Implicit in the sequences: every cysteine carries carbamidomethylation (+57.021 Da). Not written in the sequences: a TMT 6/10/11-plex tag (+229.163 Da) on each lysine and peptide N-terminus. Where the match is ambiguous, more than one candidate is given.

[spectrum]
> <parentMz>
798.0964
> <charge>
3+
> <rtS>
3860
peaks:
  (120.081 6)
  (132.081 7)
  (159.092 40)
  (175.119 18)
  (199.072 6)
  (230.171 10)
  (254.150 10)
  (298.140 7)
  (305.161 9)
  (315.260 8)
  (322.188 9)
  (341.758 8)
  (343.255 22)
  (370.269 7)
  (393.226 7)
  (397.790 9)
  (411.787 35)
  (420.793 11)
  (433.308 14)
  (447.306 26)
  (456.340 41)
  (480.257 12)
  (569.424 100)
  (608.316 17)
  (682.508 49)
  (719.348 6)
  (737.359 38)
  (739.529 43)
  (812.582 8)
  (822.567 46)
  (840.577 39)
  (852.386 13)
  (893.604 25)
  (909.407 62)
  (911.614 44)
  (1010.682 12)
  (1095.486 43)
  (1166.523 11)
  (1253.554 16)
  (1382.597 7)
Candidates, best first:
#1 ILLLGTAVESAWGDEQSAFR (99%)
Modifications: only the fixed ones
Elemental formula: C105[13C]4H171N26[15N]O33
Share of listed intensity explained: 84%
Cleavages seen: 19 of 19
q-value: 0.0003
Protein match: Gap junction alpha-1 protein (Gja1, P08050)
Location: 34-53
Observed mass: 2391.267 Da
Order not shown by the fragments: none
Annotation:
569.424: b3
909.407: y8
682.508: b4
822.567: b6-H2O
911.614: b7
739.529: b5
1095.486: y9
456.340: b2
159.092: imm W
840.577: b6
737.359: y6
893.604: b7-H2O
343.255: b1
175.119: y1
608.316: y5
1253.554: y11
852.386: y7
480.257: y4
1010.682: b8
1166.523: y10
230.171: whole tag
322.188: y2
305.161: y2-NH3
315.260: a1
812.582: a6
1382.597: y12
393.226: y3
719.348: y6-H2O
120.081: imm F

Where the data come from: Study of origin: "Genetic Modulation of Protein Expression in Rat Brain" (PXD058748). The origin of the sample is Rattus norvegicus. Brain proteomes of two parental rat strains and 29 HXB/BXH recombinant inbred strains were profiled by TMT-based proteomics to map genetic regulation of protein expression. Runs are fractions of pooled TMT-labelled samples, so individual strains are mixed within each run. Recorded for this sample: material: whole brain. Digested with trypsin. Mass spectrometer: Orbitrap Fusion. Fragmentation method: HCD.